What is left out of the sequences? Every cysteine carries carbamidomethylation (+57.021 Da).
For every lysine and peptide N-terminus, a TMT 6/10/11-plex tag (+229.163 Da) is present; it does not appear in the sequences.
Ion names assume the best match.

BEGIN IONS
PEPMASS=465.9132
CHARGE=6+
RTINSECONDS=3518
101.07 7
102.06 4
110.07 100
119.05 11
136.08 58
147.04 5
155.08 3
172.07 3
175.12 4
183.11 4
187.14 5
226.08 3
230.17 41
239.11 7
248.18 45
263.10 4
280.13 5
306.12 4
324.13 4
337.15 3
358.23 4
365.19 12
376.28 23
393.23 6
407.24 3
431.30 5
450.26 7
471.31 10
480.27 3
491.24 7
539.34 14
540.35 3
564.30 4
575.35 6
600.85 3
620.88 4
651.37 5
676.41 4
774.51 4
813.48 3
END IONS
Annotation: 376.28: y1 +K | 539.34: y2 +Y | 393.23: b1 +Y | 450.26: b2 +G | 564.30: b3 +N | 155.08: GP internal | 172.07: GN internal | 239.11: HT internal | 306.12: GEH-H2O internal | 324.13: GEH internal | 101.07: imm Q | 102.06: imm E | 110.07: imm H | 136.08: imm Y | 230.17: whole tag
Sequences that fit:
1) YGNQVGEHTLGPVHTHSAHYK, fairly confident, 90%
Chemical formula: C119[13C]8H190N34[15N]2O35; Calculated monoisotopic mass: 2789.4403 Da; Matched intensity: 63%; Bond coverage: 5 of 20; Measured neutral mass: 2789.436 Da

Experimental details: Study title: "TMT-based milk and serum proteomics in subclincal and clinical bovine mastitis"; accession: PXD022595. The sample comes from Bos taurus. BCA protein assay; 35 µg protein reduced (DTT), alkylated (IAA), acetone-precipitated, trypsin-digested; TMT sixplex labelling with pooled internal standard; DDA LC-MS/MS on Q Exactive. Conditions of this sample: material: serum. Proteins were cut into peptides with trypsin. Note that the instrument was Q Exactive.